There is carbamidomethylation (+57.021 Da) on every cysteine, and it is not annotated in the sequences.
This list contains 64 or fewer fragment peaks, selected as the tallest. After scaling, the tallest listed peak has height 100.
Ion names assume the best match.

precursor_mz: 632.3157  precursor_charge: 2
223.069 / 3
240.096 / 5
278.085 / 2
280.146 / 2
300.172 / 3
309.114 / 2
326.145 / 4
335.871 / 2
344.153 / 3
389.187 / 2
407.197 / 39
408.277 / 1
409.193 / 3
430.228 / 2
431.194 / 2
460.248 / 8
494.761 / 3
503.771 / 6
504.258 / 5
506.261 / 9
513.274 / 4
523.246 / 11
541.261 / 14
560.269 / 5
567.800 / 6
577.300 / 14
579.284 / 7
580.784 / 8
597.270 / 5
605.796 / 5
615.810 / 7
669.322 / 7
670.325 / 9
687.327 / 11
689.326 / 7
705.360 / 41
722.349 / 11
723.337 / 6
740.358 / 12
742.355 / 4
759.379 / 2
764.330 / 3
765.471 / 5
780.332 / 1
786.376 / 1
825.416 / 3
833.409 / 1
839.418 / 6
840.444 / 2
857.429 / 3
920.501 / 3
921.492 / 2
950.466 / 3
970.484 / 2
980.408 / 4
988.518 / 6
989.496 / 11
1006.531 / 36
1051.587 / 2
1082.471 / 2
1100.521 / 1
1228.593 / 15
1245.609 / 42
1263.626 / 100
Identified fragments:
407.197 y(3) +EMK
506.261 y(4) +V
577.300 y(5) +A
705.360 y(6) +Q
460.248 y(7)++ +K[+86.0368]
1006.531 y(8) +S
503.771 y(8)++
567.800 y(9)++ +Q
687.327 b(5)
857.429 b(7) +AV
389.187 y(3)-H2O
560.269 y(5)-NH3
280.146 y(5)-H2O++
988.518 y(8)-H2O
989.496 y(8)-NH3
494.761 y(8)-H2O++
240.096 b(2)-H2O
541.261 b(4)-H2O
669.322 b(5)-H2O
740.358 b(6)-H2O
839.418 b(7)-H2O
1263.626 precursor
430.228 int QSK[+86.0368]
431.194 int AVEM
Call: EQSK[+86.0368]QAVEMK
Match probability: 0.90
Calculated mass: 1262.6177 Da
Cleavages seen: 7 of 9
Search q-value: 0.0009
Source protein: Heterogeneous ribonucleoprotein C1/C2 (Q9Z0Y3)
Position in protein: 11-20
Precursor neutral mass: 1262.617 Da
Residues the ladder does not order: E8-K10

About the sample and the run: The material is from Mus musculus. The sample: material: kidney. Proteolysis was carried out with trypsin. These spectra were measured on timsTOF Pro. Processing: isotope clusters collapsed and converted to charge 1; other peaks left as measured.